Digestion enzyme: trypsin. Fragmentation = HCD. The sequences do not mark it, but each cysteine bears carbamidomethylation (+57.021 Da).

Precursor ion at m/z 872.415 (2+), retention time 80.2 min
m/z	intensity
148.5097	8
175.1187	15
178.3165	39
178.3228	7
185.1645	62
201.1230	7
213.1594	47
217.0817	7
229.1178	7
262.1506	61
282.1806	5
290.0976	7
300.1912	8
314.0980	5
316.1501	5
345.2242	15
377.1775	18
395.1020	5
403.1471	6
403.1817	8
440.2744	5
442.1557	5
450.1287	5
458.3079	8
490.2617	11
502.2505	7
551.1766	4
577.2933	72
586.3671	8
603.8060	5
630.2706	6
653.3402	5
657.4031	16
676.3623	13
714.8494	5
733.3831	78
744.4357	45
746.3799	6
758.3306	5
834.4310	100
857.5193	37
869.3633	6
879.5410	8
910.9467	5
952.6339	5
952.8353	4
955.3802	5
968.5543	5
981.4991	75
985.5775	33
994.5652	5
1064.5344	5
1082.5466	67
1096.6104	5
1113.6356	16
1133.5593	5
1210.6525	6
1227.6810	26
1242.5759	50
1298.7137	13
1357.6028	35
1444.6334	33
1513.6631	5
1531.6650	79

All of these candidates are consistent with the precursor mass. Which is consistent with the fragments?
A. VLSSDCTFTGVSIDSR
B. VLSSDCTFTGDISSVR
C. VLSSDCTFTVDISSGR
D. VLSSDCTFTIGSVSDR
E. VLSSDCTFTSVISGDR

A, that is, VLSSDCTFTGVSIDSR. Per candidate, the matched b and y ions number 17 for A, 13 for B, 12 for C, 13 for D and 12 for E.

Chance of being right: 0.99
Peak annotations:
- y1, 175.1187
- a2, 185.1645
- internal-LS, 201.1230
- b2, 213.1594
- internal-ID, 229.1178
- y2, 262.1506
- b3-H2O, 282.1806
- internal-SSD, 290.0976
- b3, 300.1912
- internal-SID, 316.1501
- y3, 377.1775
- internal-LSSD, 403.1817
- internal-SSDC, 450.1287
- y4, 490.2617
- b5, 502.2505
- y5, 577.2933
- y6, 676.3623
- y7, 733.3831
- y8, 834.4310
- y9, 981.4991
- y10-H2O, 1064.5344
- y10, 1082.5466
- y11, 1242.5759
- y12, 1357.6028
- y13, 1444.6334
- y14-H2O, 1513.6631
- y14, 1531.6650